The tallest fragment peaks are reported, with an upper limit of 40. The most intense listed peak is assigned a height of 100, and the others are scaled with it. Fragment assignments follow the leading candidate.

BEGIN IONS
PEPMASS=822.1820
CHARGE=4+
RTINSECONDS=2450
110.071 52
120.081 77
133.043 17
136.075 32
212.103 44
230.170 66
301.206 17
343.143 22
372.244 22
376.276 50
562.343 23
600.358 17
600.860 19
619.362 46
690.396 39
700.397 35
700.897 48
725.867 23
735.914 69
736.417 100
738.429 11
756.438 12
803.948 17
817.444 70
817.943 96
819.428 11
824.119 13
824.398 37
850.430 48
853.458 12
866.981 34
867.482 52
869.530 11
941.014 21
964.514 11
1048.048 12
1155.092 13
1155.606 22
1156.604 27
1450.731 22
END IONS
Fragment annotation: {"y1 +K[TMT6plex]": 376.276, "y3 +GE": 562.343, "y4 +G": 619.362, "y5 +A": 690.396, "y6 +C[Carbamidomethyl]": 850.430, "b7²⁺": 600.358, "b9²⁺ +AE": 700.397, "b10²⁺ +A": 735.914, "b11²⁺ +Y": 817.444, "b12²⁺ +V": 866.981, "internal-PNM": 343.143, "F immonium": 120.081, "C(cam) immonium": 133.043, "Y immonium": 136.075, "tag ion": 230.170, "b7²⁺ 13C": 600.860, "b9²⁺ 13C": 700.897, "b10²⁺ 13C": 736.417, "b11²⁺ 13C": 817.943, "b12²⁺ 13C": 867.482}
Proposed peptide: [TMT6plex]-VEK[TMT6plex]PTADAEAYVFTPNMIC[Carbamidomethyl]AGGEK[TMT6plex], probability 0.90
PTMs: a TMT 6/10/11-plex tag on the N-terminus, a TMT 6/10/11-plex tag on K3, carbamidomethylation on C19 and a TMT 6/10/11-plex tag on K24; Elemental formula: C137[13C]12H236N31[15N]3O44S2; Calculated monoisotopic mass: 3284.7030 Da; Bonds covered: 10 of 23; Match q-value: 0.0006; Precursor neutral mass: 3284.699 Da; Order taken from the database: V1-D7, A8-E9, F13-I18, G22-E23

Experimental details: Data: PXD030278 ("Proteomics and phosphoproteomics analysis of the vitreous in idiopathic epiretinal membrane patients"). The sample derives from Homo sapiens. Conditions of this sample: material: vitreous humor. Proteins were digested with trypsin. Fragmentation: HCD; instrument: Orbitrap Exploris 480.